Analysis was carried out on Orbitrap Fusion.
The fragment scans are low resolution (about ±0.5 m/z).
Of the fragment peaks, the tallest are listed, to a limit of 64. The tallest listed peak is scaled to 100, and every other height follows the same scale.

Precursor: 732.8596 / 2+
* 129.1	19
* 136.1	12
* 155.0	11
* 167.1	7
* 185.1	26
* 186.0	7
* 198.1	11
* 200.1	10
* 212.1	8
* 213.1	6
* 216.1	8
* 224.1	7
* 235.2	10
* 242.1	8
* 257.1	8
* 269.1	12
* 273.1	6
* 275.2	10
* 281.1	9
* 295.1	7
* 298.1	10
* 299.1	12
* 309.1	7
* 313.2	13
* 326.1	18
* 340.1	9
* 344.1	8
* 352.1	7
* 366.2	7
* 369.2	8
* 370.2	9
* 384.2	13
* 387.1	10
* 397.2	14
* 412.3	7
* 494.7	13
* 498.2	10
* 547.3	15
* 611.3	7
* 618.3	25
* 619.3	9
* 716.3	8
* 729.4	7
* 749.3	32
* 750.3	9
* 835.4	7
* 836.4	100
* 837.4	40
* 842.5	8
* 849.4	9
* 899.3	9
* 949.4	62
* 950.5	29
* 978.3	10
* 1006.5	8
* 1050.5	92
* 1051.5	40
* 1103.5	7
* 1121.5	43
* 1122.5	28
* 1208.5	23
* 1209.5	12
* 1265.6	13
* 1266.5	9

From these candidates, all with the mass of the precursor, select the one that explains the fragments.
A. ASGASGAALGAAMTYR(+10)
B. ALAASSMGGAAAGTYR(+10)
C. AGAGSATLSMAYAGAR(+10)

It is C, AGAGSATLSMAYAGAR(+10).

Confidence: 0.99
Fragment matches: 185.1: y1, 313.2: y3, 384.2: y4, 547.3: y5, 618.3: y6, 749.3: y7, 836.4: y8, 949.4: y9, 1050.5: y10, 1121.5: y11, 1208.5: y12, 1265.6: y13, 129.1: b2, 200.1: b3, 257.1: b4, 344.1: b5, 716.3: b9, 1209.5: b14, 167.1: y1-H2O, 295.1: y3-H2O, 366.2: y4-H2O, 1103.5: y11-H2O, 326.1: b5-H2O, 397.2: b6-H2O, 498.2: b7-H2O, 611.3: b8-H2O, 387.1: a6, 136.1: Imm-Y, 619.3: y6 13C, 750.3: y7 13C, 837.4: y8 13C, 950.5: y9 13C, 1051.5: y10 13C, 1122.5: y11 13C, 1266.5: y13 13C